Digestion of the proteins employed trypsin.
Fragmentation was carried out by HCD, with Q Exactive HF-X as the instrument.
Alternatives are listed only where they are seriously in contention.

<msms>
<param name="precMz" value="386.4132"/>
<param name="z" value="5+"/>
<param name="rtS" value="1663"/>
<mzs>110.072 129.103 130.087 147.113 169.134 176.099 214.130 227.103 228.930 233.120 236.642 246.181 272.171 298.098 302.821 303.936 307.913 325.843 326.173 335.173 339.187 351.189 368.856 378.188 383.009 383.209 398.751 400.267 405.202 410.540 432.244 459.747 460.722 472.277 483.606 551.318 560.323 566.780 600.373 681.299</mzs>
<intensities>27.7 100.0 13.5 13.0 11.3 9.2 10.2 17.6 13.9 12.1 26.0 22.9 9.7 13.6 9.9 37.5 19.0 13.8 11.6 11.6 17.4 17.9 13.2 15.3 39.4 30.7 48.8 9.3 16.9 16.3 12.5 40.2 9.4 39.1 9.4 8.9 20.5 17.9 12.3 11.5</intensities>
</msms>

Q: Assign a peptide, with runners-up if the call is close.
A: {"GRHNSEKPPEPVKPEVK": 0.99}

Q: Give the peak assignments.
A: 129.103 -> y1-18, 398.751 -> y7^2+, 383.009 -> precursor-17^5+, 472.277 -> y4, 383.209 -> precursor-17^5+ M+1, 110.072 -> imm. H, 236.642 -> y4^2+, 246.181 -> y2, 560.323 -> y10^2+, 351.189 -> b3, 566.780 -> b10^2+, 227.103 -> internal-PE, 405.202 -> b7^2+, 410.540 -> b11^3+, 378.188 -> b10^3+, 130.087 -> y1-17, 147.113 -> y1, 600.373 -> y5, 233.120 -> b4^2+, 335.173 -> b9^3+, 326.173 -> internal-EPV, 214.130 -> b2, 302.821 -> b8^3+, 176.099 -> b3^2+, 551.318 -> y10-18^2+

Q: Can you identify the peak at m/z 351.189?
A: m/z 351.189, ion b3, the first 3 residues (GRH), charge 1+.

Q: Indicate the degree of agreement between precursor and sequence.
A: Calc. m/z 386.4128, error +1.1 ppm.

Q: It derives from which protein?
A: Cysteine and histidine-rich domain-containing protein 1 (Chordc1, Q9D1P4), residues 62 to 78.